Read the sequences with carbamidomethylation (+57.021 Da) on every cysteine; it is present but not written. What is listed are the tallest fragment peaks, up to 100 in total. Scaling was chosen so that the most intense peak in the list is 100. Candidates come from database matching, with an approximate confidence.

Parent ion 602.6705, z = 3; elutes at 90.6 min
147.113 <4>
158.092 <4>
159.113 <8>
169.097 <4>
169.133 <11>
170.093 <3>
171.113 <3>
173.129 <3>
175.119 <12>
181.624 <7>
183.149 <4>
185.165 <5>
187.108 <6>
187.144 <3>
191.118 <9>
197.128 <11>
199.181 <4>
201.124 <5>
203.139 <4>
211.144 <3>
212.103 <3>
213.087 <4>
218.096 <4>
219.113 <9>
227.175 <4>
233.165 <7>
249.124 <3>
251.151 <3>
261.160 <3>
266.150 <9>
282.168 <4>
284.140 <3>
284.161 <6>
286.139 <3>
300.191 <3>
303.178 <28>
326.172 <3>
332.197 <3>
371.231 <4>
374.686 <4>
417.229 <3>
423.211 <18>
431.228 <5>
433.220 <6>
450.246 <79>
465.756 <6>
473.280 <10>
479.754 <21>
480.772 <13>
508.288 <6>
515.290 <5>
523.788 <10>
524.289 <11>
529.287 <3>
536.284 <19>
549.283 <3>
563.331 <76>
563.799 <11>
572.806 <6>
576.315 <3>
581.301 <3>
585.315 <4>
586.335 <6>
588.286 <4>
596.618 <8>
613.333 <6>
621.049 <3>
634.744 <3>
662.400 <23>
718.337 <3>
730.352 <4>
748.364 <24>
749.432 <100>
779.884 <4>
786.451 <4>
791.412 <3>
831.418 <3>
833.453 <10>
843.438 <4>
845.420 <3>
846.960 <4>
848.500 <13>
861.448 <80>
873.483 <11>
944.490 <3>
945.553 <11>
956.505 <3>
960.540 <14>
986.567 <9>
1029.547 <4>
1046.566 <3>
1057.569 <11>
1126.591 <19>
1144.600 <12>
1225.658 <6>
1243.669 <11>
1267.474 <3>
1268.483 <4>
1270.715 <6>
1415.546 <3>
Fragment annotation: [(175.119, "y1 +R"), (303.178, "y3 +GA"), (450.246, "y4 +F"), (563.331, "y5 +I"), (282.168, "y5^2+"), (662.400, "y6 +V"), (749.432, "y7 +S"), (848.500, "y8 +V"), (945.553, "y9 +P"), (473.280, "y9^2+"), (1270.715, "y12 +PDI"), (846.960, "y16^2+"), (171.113, "b2 +IG"), (286.139, "b3 +D"), (536.284, "b5 +LH"), (748.364, "b7 +PD"), (374.686, "b7^2+"), (861.448, "b8 +I"), (431.228, "b8^2+"), (479.754, "b9^2+ +P"), (1057.569, "b10 +V"), (529.287, "b10^2+"), (1144.600, "b11 +S"), (572.806, "b11^2+"), (1243.669, "b12 +V"), (158.092, "y1-NH3"), (433.220, "y4-NH3"), (730.352, "b7-H2O"), (843.438, "b8-H2O"), (1126.591, "b11-H2O"), (563.799, "b11-H2O^2+"), (1225.658, "b12-H2O"), (613.333, "b12-H2O^2+"), (508.288, "a5"), (833.453, "a8"), (159.113, "int. VS-CO"), (169.097, "int. VS-H2O"), (169.133, "int. PV-CO"), (183.149, "int. IP-CO"), (187.108, "int. VS"), (197.128, "int. PV"), (211.144, "int. IP"), (213.087, "int. PD"), (233.165, "int. IF-CO"), (251.151, "int. LH"), (261.160, "int. IF"), (266.150, "int. PVS-H2O"), (284.161, "int. PVS"), (300.191, "int. SVI"), (326.172, "int. PDI")]
Best candidate: IGDLHPDIPVSVIFGAR - 99%
Modified residues: none
Formula: C83H132N22O23
Monoisotopic mass: 1804.9836 Da
Mass error: +3.4 ppm
Intensity explained: 74%
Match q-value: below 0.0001

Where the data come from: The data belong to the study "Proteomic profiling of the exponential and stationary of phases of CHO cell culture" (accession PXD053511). The sample was sourced from Cricetulus griseus. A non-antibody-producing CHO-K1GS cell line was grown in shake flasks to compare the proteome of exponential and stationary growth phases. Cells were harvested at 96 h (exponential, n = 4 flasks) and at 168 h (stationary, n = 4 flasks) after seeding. Protease used: trypsin. Peptides were fragmented with HCD and the spectra were recorded on Orbitrap Eclipse.